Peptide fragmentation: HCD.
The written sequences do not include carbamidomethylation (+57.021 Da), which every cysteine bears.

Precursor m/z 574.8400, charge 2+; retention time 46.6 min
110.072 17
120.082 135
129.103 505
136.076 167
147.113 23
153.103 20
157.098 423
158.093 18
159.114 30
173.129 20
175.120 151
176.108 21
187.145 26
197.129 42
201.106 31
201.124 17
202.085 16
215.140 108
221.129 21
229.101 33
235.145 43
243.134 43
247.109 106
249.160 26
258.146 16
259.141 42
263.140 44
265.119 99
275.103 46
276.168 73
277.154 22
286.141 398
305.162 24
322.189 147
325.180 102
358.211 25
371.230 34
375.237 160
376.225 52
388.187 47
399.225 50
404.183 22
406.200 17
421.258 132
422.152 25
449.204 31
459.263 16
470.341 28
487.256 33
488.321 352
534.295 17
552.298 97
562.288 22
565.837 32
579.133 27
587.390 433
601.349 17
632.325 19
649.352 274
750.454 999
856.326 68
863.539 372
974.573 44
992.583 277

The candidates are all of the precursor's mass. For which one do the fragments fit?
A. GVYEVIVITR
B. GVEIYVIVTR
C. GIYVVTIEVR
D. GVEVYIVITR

B; GVEIYVIVTR. Matched b and y fragment ions: 7 for A, 12 for B, 2 for C and 8 for D.

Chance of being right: 99%
Assigned peaks: a2 (129.103), Imm-Y (136.076), b2 (157.098), y1-NH3 (158.093), int. VT-CO (173.129), y1 (175.120), int. VT (201.124), int. EI-CO (215.140), int. YV-CO (235.145), int. EI (243.134), int. IY-CO (249.160), a3 (258.146), y2-NH3 (259.141), int. YV (263.140), y2 (276.168), int. IY (277.154), b3 (286.141), y3-NH3 (358.211), a4 (371.230), y3 (375.237), int. IYV (376.225), int. EIY-H2O (388.187), b4 (399.225), int. EIY (406.200), y4 (488.321), a5 (534.295), b5 (562.288), parent-H2O²⁺ (565.837), y5 (587.390), y6 (750.454), y7 (863.539), y8 (992.583)